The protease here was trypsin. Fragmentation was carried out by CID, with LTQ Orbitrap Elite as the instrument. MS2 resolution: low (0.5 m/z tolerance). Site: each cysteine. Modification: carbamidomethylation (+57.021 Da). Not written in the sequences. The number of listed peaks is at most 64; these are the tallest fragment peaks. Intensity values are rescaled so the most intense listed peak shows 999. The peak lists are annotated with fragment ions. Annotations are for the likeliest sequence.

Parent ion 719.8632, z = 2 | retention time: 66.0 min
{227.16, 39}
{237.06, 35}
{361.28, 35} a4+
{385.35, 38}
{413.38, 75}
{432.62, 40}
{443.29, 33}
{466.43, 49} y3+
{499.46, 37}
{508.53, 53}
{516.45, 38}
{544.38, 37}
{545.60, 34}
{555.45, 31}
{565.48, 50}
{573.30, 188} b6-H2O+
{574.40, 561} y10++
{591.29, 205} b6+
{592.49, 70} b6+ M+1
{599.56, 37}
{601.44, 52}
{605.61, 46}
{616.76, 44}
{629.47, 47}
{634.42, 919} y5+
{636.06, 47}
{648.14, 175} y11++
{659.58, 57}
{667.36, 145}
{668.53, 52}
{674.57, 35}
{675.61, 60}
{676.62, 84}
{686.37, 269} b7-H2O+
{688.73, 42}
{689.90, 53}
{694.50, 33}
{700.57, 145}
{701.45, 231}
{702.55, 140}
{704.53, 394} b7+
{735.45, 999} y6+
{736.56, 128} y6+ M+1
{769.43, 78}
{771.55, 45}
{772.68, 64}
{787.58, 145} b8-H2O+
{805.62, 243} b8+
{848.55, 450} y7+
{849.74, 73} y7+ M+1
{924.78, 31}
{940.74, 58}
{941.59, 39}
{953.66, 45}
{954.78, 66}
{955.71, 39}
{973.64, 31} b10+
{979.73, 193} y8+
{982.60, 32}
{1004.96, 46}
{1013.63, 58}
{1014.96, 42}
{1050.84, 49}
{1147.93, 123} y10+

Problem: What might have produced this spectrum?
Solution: GSFPAMITPAYQR (0.99)

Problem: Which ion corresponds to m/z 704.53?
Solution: That peak, m/z 704.53, is b7+: the first 7 residues (GSFPAMI), charge 1+.

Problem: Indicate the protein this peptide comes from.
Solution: Nebulin-related-anchoring protein (Nrap, Q80XB4), residues 166 to 178.